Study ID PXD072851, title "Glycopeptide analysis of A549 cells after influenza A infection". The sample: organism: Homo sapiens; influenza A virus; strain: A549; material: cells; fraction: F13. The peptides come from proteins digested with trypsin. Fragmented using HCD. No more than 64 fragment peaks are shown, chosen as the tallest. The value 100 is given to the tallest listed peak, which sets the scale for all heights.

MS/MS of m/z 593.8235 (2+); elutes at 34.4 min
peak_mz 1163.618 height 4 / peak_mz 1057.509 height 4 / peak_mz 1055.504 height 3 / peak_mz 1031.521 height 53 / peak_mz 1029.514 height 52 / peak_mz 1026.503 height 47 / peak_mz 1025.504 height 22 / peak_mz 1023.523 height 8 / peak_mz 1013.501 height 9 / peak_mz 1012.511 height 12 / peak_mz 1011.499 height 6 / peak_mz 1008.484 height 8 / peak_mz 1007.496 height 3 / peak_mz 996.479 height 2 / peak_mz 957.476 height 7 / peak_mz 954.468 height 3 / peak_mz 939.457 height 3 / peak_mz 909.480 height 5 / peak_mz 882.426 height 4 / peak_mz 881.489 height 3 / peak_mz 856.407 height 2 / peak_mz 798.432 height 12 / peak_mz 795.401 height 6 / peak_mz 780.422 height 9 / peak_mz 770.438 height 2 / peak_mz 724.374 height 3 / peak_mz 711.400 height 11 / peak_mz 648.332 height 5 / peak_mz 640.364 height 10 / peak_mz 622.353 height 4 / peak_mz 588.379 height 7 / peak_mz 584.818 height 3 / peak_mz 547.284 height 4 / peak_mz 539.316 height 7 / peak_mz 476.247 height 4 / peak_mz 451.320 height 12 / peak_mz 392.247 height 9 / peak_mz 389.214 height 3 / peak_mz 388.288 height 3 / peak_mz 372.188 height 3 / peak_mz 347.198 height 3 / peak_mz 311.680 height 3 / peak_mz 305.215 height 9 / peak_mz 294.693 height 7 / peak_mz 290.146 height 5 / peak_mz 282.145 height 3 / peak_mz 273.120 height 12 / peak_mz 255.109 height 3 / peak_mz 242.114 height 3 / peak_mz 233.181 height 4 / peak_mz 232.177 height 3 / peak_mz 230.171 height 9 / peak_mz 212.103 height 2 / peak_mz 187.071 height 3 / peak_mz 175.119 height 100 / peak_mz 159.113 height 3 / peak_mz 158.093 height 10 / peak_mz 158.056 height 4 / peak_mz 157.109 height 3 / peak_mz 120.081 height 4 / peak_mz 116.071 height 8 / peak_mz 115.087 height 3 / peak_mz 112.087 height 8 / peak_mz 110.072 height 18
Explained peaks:
112.087,imm. R-NH3
120.081,imm. F
157.109,y1-H2O
158.093,y1-NH3
175.119,y1
273.120,y2-NH3
290.146,y2
305.215,tag ion
372.188,y3-NH3
389.214,y3
392.247,b1
476.247,y4
539.316,b2
547.284,y5
584.818,precursor-H2O++
622.353,b3-H2O
640.364,b3
648.332,y6
711.400,b4
770.438,a5
780.422,b5-H2O
795.401,y7
798.432,b5
Top hit: (tmtpro)-SFTASVDR - 99%
PTMs: a TMTpro tag on the N-terminus
Elemental formula: C45[13C]7H84N12[15N]2O17
Theoretical neutral mass: 1185.6314 Da
Error: +0.8 ppm
Explained intensity: 40%
Protein: Nucleolar protein 11 (NOL11, Q9H8H0)
Precursor neutral mass: 1185.632 Da
Order not shown by the fragments: none